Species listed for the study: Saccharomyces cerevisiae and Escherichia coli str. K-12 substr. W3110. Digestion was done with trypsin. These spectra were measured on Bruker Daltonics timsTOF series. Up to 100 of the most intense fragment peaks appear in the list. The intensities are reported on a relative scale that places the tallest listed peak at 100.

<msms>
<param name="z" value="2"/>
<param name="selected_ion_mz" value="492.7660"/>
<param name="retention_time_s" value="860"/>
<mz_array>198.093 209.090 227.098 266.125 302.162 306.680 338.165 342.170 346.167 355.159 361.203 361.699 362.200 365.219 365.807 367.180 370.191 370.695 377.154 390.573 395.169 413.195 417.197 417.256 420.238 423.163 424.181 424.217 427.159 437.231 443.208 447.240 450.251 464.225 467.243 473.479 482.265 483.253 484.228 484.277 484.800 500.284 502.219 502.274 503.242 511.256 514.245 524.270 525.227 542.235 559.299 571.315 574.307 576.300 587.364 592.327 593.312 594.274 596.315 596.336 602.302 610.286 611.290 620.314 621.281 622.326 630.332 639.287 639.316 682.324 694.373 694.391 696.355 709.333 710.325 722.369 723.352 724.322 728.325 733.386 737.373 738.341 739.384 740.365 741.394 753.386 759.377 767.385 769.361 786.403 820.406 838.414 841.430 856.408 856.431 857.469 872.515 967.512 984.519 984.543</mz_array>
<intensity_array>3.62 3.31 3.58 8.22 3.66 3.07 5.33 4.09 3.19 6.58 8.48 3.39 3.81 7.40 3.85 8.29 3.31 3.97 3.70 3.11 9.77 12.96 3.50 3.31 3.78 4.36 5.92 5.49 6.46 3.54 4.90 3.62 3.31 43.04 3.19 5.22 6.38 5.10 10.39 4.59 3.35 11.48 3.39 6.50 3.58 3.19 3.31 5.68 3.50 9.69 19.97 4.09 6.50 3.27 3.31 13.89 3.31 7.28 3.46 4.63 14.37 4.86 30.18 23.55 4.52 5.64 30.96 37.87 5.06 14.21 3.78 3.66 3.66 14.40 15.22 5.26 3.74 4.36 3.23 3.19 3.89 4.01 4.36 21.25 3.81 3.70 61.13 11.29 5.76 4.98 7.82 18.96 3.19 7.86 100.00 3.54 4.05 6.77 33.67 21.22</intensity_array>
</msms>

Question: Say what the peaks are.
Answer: 365.219 y3+, 502.274 y4+, 559.299 y5+, 630.332 y6+, 759.377 y7+, 856.431 y8+, 483.253 b5+, 620.314 b6+, 767.385 b7+, 838.414 b8+, 338.165 b3-NH3+, 602.302 b6-H2O+, 820.406 b8-H2O+, 739.384 a7+, 984.519 precursor+, 266.125 internal AGH, 355.159 internal PEAG, 395.169 internal EAGH, 413.195 internal AGHF, 639.287 internal PEAGHF

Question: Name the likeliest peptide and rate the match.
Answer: {"KPEAGHFAK": 0.99}

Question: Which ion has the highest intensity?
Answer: m/z 856.431, ion y8+, the last 8 residues (PEAGHFAK), charge 1+.

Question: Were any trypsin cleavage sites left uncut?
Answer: None were missed.